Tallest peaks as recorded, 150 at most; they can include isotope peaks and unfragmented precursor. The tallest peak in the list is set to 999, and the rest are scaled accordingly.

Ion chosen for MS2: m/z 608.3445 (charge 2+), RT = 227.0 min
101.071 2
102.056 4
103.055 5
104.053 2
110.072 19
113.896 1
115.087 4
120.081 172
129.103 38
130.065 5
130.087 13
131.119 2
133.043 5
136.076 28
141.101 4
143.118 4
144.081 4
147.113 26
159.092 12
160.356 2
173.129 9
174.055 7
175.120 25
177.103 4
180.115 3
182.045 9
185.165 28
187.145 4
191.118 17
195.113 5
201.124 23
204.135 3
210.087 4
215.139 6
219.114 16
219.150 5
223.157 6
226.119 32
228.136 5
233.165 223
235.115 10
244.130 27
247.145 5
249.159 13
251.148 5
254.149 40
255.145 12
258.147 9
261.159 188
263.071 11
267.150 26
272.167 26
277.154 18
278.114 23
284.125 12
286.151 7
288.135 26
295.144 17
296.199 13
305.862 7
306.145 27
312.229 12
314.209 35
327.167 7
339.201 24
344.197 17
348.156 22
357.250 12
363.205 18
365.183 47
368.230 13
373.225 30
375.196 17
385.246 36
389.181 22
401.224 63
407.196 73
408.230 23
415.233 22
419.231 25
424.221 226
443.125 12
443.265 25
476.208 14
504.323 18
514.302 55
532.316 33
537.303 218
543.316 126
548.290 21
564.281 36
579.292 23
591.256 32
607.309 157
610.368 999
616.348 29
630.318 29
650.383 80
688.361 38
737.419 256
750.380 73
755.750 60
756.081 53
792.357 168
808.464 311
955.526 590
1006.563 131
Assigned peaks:
| m/z | ion |
|---|---|
| 147.11 | y1 |
| 424.22 | y3 |
| 537.30 | y4 |
| 650.38 | y5 |
| 737.42 | y6 |
| 808.46 | y7 |
| 261.16 | b2 |
| 408.23 | b3 |
| 955.53 | b8 |
| 129.10 | y1-H2O |
| 130.09 | y1-NH3 |
| 244.13 | y2-NH3 |
| 407.20 | y3-NH3 |
| 548.29 | b5-H2O |
| 233.17 | a2 |
| 173.13 | internal-SI-CO |
| 191.12 | internal-FA-CO |
| 201.12 | internal-SI |
| 219.11 | internal-FA |
| 249.16 | internal-LY-CO |
| 267.15 | internal-FF-CO |
| 277.15 | internal-LY |
| 278.11 | internal-YN |
| 288.14 | internal-FAS-H2O |
| 295.14 | internal-FF |
| 296.20 | internal-SIL-H2O |
| 306.15 | internal-FAS |
| 314.21 | internal-SIL |
| 385.25 | internal-ASIL |
| 419.23 | internal-FASI |
| 120.08 | imm. F |
| 136.08 | imm. Y |
Sequence: LFFASILYNK
Assignment confidence: 0.99
Other candidates: nothing close
Modifications: none
Calculated monoisotopic mass: 1214.6699 Da
Precursor error: +3.7 ppm
Cleavages seen: 8 of 9
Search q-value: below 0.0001
Neutral mass: 1214.674 Da

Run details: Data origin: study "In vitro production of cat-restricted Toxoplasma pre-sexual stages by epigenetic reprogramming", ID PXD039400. Species listed for the study: Homo sapiens and Toxoplasma gondii RH. Sample conditions: strain: RH AP2XII-1 mAID / AP2XI-2 mAID; material: infected human foreskin fibroblast cells; genotype: AP2XII-1 and AP2XI-2 conditional double knockdown (auxin-inducible degron); treatment: indole-3-acetic acid (AP2 depletion); time: 48 h; medium: DMEM with 10% fetal bovine serum. Proteins were digested with trypsin. Recorded on Q Exactive HF.